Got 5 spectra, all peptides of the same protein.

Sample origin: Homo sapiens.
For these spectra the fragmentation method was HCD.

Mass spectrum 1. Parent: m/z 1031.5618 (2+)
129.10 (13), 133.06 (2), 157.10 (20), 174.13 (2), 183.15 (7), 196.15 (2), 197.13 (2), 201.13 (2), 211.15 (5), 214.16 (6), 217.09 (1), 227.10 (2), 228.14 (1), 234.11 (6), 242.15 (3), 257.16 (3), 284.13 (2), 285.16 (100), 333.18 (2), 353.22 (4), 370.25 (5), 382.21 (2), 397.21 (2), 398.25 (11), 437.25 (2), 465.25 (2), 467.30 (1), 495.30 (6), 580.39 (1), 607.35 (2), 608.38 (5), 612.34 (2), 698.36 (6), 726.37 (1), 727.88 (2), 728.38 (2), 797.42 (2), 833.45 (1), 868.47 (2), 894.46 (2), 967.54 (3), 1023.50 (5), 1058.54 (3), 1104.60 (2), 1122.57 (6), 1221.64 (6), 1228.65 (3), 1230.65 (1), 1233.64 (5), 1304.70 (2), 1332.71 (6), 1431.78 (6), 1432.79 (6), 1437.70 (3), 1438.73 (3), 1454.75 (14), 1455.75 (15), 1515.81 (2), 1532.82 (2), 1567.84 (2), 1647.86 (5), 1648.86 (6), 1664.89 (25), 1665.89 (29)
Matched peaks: 133.06 -> y1 +N; 234.11 -> y2 +T; 333.18 -> y3 +V; 698.36 -> y6 +HEV; 797.42 -> y7 +V; 1058.54 -> y9 +NF; 1228.65 -> y11 +GI; 1454.75 -> y13 +PE; 727.88 -> y13++; 1567.84 -> y14 +L; 1664.89 -> y15 +P; 157.10 -> b2 +GV; 285.16 -> b3 +Q; 398.25 -> b4 +I; 495.30 -> b5 +P; 608.38 -> b6 +L; 217.09 -> y2-NH3; 1647.86 -> y15-NH3; 129.10 -> a2; 257.16 -> a3; 370.25 -> a4; 467.30 -> a5; 580.39 -> a6; 183.15 -> internal IP-CO; 201.13 -> internal VT; 211.15 -> internal IP; 214.16 -> internal QI-CO; 227.10 -> internal PE; 228.14 -> internal VQ; 242.15 -> internal QI; 284.13 -> internal PEG; 397.21 -> internal LPEG; 437.25 -> internal PLPE; 465.25 -> internal VHEV; 607.35 -> internal PLPEGI; 728.38 -> y13++ isotope; 1455.75 -> y13 isotope; 1648.86 -> y15-NH3 isotope; 1665.89 -> y15 isotope
ID: GVQIPLPEGINFVHEVVTN [very high]

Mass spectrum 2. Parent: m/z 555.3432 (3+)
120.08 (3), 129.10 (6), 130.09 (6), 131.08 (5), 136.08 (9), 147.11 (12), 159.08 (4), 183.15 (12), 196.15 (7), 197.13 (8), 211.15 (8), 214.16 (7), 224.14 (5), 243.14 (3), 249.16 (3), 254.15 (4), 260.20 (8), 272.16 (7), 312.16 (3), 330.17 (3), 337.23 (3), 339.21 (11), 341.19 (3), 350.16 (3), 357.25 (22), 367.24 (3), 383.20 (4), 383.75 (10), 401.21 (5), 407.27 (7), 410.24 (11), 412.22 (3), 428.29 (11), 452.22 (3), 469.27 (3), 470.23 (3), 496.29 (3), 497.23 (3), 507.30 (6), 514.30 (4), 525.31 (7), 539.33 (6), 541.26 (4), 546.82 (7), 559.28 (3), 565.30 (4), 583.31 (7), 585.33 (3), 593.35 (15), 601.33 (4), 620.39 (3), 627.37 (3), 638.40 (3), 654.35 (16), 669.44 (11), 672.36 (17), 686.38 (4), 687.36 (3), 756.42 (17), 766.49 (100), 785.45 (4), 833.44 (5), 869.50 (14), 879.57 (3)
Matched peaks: 147.11 -> y1 +K; 260.20 -> y2 +L; 357.25 -> y3 +P; 428.29 -> y4 +A; 669.44 -> y6 +LQ; 766.49 -> y7 +P; 383.75 -> y7++; 879.57 -> y8 +I; 159.08 -> b2 +SA; 272.16 -> b3 +L; 401.21 -> b4 +E; 601.33 -> b6 +SL; 672.36 -> b7 +A; 785.45 -> b8 +L; 129.10 -> y1-H2O; 130.09 -> y1-NH3; 539.33 -> y5-NH3; 254.15 -> b3-H2O; 383.20 -> b4-H2O; 470.23 -> b5-H2O; 583.31 -> b6-H2O; 654.35 -> b7-H2O; 131.08 -> a2; 183.15 -> internal IP-CO; 211.15 -> internal IP; 243.14 -> internal LE; 312.16 -> internal LES-H2O; 330.17 -> internal LES; 339.21 -> internal PLQ; 410.24 -> internal PLQA; 507.30 -> internal PLQAP; 620.39 -> internal PLQAPL
ID: SALESLALIPLQAPLK [very high]

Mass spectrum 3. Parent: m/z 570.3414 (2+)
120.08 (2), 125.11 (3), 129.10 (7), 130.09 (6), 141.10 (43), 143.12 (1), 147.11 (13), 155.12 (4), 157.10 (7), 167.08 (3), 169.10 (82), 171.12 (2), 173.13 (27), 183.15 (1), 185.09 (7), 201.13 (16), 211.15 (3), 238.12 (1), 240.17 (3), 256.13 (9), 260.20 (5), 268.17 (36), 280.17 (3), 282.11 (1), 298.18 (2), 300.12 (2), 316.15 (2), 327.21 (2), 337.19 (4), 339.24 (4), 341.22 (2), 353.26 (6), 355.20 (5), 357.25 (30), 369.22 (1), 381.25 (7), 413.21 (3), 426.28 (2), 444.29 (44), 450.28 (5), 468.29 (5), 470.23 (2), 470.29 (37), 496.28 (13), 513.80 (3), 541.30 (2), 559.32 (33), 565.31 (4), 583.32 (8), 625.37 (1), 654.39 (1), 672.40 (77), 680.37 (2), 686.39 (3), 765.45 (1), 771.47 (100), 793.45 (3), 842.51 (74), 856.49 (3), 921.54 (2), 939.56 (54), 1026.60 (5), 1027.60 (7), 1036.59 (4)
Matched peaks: 147.11 -> y1 +K; 260.20 -> y2 +L; 357.25 -> y3 +P; 444.29 -> y4 +S; 559.32 -> y5 +D; 672.40 -> y6 +I; 771.47 -> y7 +V; 842.51 -> y8 +A; 939.56 -> y9 +P; 470.29 -> y9++; 1026.60 -> y10 +S; 513.80 -> y10++; 201.13 -> b2 +LS; 298.18 -> b3 +P; 369.22 -> b4 +A; 468.29 -> b5 +V; 129.10 -> y1-H2O; 130.09 -> y1-NH3; 339.24 -> y3-H2O; 426.28 -> y4-H2O; 541.30 -> y5-H2O; 654.39 -> y6-H2O; 921.54 -> y9-H2O; 280.17 -> b3-H2O; 450.28 -> b5-H2O; 173.13 -> a2; 341.22 -> a4; 141.10 -> internal PA-CO; 143.12 -> internal AV-CO; 157.10 -> internal SP-CO; 167.08 -> internal SP-H2O; 169.10 -> internal PA; 171.12 -> internal AV; 183.15 -> internal PL-CO; 185.09 -> internal SP; 211.15 -> internal PL; 238.12 -> internal SPA-H2O; 256.13 -> internal SPA; 268.17 -> internal PAV; 282.11 -> internal DSP-H2O; 300.12 -> internal DSP; 316.15 -> internal IDS; 355.20 -> internal SPAV; 381.25 -> internal PAVI; 413.21 -> internal IDSP; 496.28 -> internal PAVID; 583.32 -> internal PAVIDS
ID: LSPAVIDSPLK [very high]

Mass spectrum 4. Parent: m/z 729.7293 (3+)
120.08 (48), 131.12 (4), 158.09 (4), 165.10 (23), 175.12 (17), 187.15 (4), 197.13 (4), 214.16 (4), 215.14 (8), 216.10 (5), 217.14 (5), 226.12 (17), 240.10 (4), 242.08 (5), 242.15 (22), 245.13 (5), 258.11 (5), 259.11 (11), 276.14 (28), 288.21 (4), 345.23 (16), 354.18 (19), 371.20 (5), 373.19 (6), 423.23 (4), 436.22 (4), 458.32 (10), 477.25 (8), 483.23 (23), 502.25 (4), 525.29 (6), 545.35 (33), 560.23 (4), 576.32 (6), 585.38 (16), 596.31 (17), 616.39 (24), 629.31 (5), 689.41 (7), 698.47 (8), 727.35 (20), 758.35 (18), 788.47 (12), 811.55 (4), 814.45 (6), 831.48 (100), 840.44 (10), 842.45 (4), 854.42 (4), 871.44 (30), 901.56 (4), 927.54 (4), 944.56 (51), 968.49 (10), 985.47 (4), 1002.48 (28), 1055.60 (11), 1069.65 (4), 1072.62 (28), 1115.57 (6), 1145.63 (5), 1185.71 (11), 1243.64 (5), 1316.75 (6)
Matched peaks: 175.12 -> y1 +R; 288.21 -> y2 +L; 345.23 -> y3 +G; 458.32 -> y4 +L; 545.35 -> y5 +S; 616.39 -> y6 +A; 831.48 -> y8 +TN; 944.56 -> y9 +I; 1072.62 -> y10 +Q; 1185.71 -> y11 +L; 1316.75 -> y12 +M; 276.14 -> b2 +FQ; 373.19 -> b3 +P; 629.31 -> b5 +QQ; 758.35 -> b6 +E; 871.44 -> b7 +L; 1002.48 -> b8 +M; 1115.57 -> b9 +L; 1243.64 -> b10 +Q; 158.09 -> y1-NH3; 814.45 -> y8-NH3; 927.54 -> y9-NH3; 1055.60 -> y10-NH3; 259.11 -> b2-NH3; 854.42 -> b7-NH3; 187.15 -> internal IT-CO; 197.13 -> internal IT-H2O; 214.16 -> internal LQ-CO; 215.14 -> internal IT; 216.10 -> internal TN; 217.14 -> internal LM-CO; 226.12 -> internal QP; 240.10 -> internal QE-H2O; 242.15 -> internal LQ; 245.13 -> internal LM; 258.11 -> internal QE; 354.18 -> internal QPQ; 371.20 -> internal QEL; 483.23 -> internal PQQE; 596.31 -> internal PQQEL; 727.35 -> internal PQQELM; 120.08 -> imm F
ID: FQPQQELMLQITNASLGLR [very high]

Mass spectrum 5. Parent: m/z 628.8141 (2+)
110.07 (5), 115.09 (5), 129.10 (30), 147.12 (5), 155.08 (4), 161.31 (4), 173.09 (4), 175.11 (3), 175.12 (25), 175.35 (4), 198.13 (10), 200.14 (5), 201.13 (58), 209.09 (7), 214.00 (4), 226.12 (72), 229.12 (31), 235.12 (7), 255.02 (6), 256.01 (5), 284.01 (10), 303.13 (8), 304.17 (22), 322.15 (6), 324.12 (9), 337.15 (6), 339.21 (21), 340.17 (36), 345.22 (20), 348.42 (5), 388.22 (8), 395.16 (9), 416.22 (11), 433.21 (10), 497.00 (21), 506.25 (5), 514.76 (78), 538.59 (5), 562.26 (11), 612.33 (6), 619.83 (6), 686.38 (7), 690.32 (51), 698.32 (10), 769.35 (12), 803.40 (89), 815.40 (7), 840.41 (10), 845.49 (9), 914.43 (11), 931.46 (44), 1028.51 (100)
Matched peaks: 175.12 -> y1 +R; 304.17 -> y2 +E; 433.21 -> y3 +E; 562.26 -> y4 +E; 690.32 -> y5 +Q; 803.40 -> y6 +L; 931.46 -> y7 +Q; 1028.51 -> y8 +P; 514.76 -> y8++; 229.12 -> b2 +VE; 914.43 -> y7-NH3; 506.25 -> y8-NH3++; 201.13 -> a2; 198.13 -> internal PQ-CO; 226.12 -> internal PQ; 339.21 -> internal PQL
ID: VEPQLQEEER [very high]

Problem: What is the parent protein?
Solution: Phospholipid transfer protein (PLTP, P55058).

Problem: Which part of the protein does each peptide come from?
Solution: FQPQQELMLQITNASLGLR (82-100), VEPQLQEEER (253-262), LSPAVIDSPLK (314-324), SALESLALIPLQAPLK (400-415), GVQIPLPEGINFVHEVVTN (433-451).

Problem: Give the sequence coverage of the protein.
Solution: The sequence coverage is 75 of 493 residues, equal to 15%.